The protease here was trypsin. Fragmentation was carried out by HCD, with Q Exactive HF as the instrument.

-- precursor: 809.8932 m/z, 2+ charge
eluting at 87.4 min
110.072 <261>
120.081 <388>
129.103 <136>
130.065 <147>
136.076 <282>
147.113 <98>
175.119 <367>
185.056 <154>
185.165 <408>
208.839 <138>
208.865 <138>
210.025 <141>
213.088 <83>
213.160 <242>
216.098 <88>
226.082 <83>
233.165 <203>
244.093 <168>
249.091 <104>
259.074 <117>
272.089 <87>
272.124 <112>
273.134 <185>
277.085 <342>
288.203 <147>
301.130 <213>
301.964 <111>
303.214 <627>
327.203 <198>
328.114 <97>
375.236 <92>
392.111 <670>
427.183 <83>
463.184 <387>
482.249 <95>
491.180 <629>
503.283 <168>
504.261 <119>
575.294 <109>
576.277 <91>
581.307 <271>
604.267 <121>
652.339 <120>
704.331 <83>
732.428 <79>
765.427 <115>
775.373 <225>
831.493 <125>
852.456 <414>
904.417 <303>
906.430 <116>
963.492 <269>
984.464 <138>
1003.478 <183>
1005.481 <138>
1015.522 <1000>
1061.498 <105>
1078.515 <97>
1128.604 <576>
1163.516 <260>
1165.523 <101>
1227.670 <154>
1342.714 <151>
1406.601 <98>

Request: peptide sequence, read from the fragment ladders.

Neutral precursor mass: 1617.772 Da, from m/z 809.8932 at charge 2+.

y-ion ladder, read starting at the C-terminus, from H2O plus a proton (19.018):
y1 175.119: +156.101 = R
y2 288.203: +113.084 = L/I
y3 375.236: +87.033 = S
y5 652.339: +277.103 = a gap that may be N + Y (this step gives no order)
y6 765.427: +113.088 = L/I
y7 852.456: +87.029 = S
y8 1015.522: +163.066 = Y
y9 1128.604: +113.082 = L/I
y10 1227.670: +99.066 = V
y11 1342.714: +115.044 = D
Whole peptide (MH+) minus the last y ion: 276.07 = a gap that may be E + M(+15.99) (this step gives no order)

b series | from N-terminus | start H+ (1.007):
b2 277.085: +276.078 = a gap that may be E + M(+15.99) (this step gives no order)
b3 392.111: +115.026 = D
b4 491.180: +99.069 = V
b5 604.267: +113.087 = L/I

Sequence with mass gaps: <276.078>DVLYSL<277.103>SLR. L is written for L/I.

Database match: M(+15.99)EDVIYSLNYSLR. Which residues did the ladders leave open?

276.078 = M(+15.99)E (calculated 276.078)
277.103 = NY (calculated 277.106)
Calculated mass 1617.771 Da; observed 1617.772 Da.

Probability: 0.99
Fragment annotation: 1015.522 = y8, 392.111 = b3, 491.180 = b4, 1128.604 = y9, 852.456 = y7, 463.184 = a4, 175.119 = y1, 277.085 = b2, 136.076 = Imm-Y, 1227.670 = y10, 1342.714 = y11, 288.203 = y2, 604.267 = b5, 652.339 = y5, 259.074 = b2-H2O, 765.427 = y6, 249.091 = a2, 328.114 = b3-CH4SO, 375.236 = y3, 213.088 = b2-CH4SO, 427.183 = b4-CH4SO